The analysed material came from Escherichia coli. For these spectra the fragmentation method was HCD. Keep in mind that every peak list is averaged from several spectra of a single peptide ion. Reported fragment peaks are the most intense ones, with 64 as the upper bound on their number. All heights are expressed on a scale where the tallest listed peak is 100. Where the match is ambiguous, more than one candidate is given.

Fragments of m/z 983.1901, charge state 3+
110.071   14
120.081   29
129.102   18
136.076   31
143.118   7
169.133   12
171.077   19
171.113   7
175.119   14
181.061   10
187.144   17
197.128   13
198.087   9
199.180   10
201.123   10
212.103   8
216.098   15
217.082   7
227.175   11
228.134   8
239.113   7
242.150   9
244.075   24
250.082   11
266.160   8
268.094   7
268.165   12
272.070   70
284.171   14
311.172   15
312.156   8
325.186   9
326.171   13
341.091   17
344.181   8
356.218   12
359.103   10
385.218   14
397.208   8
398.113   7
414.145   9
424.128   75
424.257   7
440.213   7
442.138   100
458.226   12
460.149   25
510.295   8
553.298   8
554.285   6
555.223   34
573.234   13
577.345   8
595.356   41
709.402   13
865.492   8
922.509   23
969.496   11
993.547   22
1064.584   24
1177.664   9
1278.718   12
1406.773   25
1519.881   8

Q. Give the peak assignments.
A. 284.171 y2, 385.218 y3, 595.356 y5, 709.402 y6, 865.492 y8, 922.509 y9, 993.547 y10, 1064.584 y11, 1177.664 y12, 1278.718 y13, 1406.773 y15, 272.070 b2, 359.103 b3, 460.149 b4, 573.234 b5, 129.102 y1-H2O, 266.160 y2-H2O, 577.345 y5-H2O, 341.091 b3-H2O, 442.138 b4-H2O, 555.223 b5-H2O, 244.075 a2, 143.118 internal-LG-CO, 171.113 internal-LG, 198.087 internal-NT-H2O, 199.180 internal-LL-CO, 212.103 internal-NP, 216.098 internal-NT, 227.175 internal-LL, 228.134 internal-LN, 239.113 internal-TH, 242.150 internal-LGA, 311.172 internal-VNP, 325.186 internal-NPL, 326.171 internal-TIE-H2O, 344.181 internal-TIE, 356.218 internal-IEL, 424.257 internal-VNPL, 458.226 internal-NTIE, 110.071 imm(H)

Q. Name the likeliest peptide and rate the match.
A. Q[Gln->pyro-Glu]C[Carbamidomethyl]STLLNTIELATLGATLAAGGVNPLTHK, 99%

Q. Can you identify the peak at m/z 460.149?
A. m/z 460.149: b4, the first 4 residues (QCST), charge 1+.